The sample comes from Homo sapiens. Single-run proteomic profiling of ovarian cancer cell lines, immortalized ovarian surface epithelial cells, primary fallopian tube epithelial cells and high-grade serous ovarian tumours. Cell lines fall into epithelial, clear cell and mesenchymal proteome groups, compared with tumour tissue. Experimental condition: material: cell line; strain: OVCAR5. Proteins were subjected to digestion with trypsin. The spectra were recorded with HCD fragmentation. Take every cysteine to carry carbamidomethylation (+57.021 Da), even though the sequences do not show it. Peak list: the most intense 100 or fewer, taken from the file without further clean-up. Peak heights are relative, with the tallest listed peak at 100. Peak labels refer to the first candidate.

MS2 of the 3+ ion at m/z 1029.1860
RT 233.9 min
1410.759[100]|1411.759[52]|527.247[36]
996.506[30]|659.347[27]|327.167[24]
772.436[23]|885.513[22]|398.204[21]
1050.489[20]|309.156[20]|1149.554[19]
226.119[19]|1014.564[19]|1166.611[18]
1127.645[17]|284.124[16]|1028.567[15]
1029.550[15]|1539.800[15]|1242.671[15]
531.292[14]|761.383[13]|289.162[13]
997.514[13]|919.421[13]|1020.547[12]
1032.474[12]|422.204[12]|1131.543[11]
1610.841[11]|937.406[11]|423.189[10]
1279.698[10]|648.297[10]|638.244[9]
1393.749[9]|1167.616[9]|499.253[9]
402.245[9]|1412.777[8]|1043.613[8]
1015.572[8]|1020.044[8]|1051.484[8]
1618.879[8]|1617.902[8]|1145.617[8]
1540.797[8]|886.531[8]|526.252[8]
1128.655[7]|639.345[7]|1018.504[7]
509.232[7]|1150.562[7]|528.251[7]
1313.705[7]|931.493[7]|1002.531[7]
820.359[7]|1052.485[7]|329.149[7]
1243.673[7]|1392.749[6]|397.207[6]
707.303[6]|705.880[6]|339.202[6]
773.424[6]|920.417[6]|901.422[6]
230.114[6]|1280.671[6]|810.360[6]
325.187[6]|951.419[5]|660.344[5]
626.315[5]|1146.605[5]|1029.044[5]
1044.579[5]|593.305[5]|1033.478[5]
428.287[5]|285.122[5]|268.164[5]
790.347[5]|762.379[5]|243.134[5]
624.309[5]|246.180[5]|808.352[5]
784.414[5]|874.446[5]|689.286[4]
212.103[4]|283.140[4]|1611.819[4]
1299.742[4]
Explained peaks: [(289.16, "y2"), (402.25, "y3"), (531.29, "y4"), (659.35, "y5"), (772.44, "y6"), (885.51, "y7"), (1014.56, "y8"), (1127.65, "y9"), (1242.67, "y10"), (1313.71, "y11"), (1410.76, "y12"), (705.88, "y12++"), (1539.80, "y13"), (1610.84, "y14"), (707.30, "b6"), (808.35, "b7"), (937.41, "b8"), (1050.49, "b9"), (1149.55, "b10"), (1392.75, "y12-H2O"), (1393.75, "y12-NH3"), (790.35, "b7-H2O"), (1032.47, "b9-H2O"), (1131.54, "b10-H2O"), (212.10, "internal TQ-H2O"), (230.11, "internal TQ"), (243.13, "internal EL"), (284.12, "internal PAD"), (309.16, "internal PTQ-H2O"), (327.17, "internal PTQ"), (329.15, "internal QAE"), (397.21, "internal PADL"), (398.20, "internal PTQA"), (526.25, "internal PADLE"), (527.25, "internal PTQAE"), (528.25, "internal PTQAE isotope"), (1015.57, "y8 isotope"), (1033.48, "b9-H2O isotope"), (1051.48, "b9 isotope"), (1052.49, "b9 2nd isotope"), (1128.66, "y9 isotope"), (1150.56, "b10 isotope"), (1243.67, "y10 isotope"), (1411.76, "y12 isotope"), (1540.80, "y13 isotope")]
Rank 1: VMSEM(ox)LTELVPTQAEPADLELLQELNR
Confidence in the match: 55%
Other candidates: VM(ox)SEMLTELVPTQAEPADLELLQELNR - 45%
The fragments leave the site open.
Source protein: Target of Myb1 membrane trafficking protein (TOM1, O60784)
Location: 233-259
Taxon: Homo sapiens
Neutral mass: 3084.536 Da